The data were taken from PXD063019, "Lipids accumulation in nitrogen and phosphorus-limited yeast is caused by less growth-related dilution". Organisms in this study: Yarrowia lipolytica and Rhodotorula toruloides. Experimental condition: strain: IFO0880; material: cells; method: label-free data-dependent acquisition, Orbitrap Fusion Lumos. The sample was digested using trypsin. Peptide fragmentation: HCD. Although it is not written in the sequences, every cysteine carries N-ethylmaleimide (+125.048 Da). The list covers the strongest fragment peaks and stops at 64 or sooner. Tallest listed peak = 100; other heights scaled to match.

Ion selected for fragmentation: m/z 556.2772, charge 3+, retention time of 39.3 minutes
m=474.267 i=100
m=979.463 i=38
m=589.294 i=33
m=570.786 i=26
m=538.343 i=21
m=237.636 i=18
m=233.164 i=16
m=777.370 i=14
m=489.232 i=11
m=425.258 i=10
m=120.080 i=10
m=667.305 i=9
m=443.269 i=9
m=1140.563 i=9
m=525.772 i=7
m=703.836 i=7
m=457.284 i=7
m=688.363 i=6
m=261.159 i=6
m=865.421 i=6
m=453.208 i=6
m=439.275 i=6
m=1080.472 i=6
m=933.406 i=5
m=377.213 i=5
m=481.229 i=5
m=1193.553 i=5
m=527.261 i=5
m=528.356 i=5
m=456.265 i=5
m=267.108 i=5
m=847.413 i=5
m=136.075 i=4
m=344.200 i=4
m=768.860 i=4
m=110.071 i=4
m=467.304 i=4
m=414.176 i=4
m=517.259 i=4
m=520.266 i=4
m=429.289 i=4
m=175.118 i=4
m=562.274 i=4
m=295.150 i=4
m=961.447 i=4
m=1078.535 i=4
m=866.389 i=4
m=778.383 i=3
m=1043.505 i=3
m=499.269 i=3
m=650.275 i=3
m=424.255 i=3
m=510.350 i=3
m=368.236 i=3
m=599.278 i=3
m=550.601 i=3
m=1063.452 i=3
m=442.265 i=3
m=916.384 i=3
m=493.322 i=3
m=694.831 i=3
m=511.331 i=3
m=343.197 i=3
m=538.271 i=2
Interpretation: LFEHPPGSNVDPTTR
Estimated probability: 99%
Modified residues: none | Precursor mass error: -0.8 ppm | Share of listed intensity explained: 70% | Bond coverage: 11 of 14 | Order not fixed by the main ion series: E3-H4, P6-G7
Matched peaks: y4 at 474.267 | b9 at 979.463 | y5 at 589.294 | y11 2+ at 570.786 | y4 2+ at 237.636 | a2 at 233.164 | y14 2+ at 777.370 | imm. F at 120.080 | y11 at 1140.563 | y13 2+ at 703.836 | y6 at 688.363 | b2 at 261.159 | b8 at 865.421 | PPGSN internal at 453.208 | y3 at 377.213 | b9-H2O 2+ at 481.229 | b11 at 1193.553 | b4 at 527.261 | EH internal at 267.108 | b8-H2O at 847.413 | y14-NH3 2+ at 768.860 | imm. H at 110.071 | FEH internal at 414.176 | y1 at 175.118 | y11-NH3 2+ at 562.274 | y5 2+ at 295.150 | b9-H2O at 961.447 | b10 at 1078.535 | b7 at 778.383 | y10 at 1043.505 | a4 at 499.269 | p-NH3 3+ at 550.601 | y13-H2O 2+ at 694.831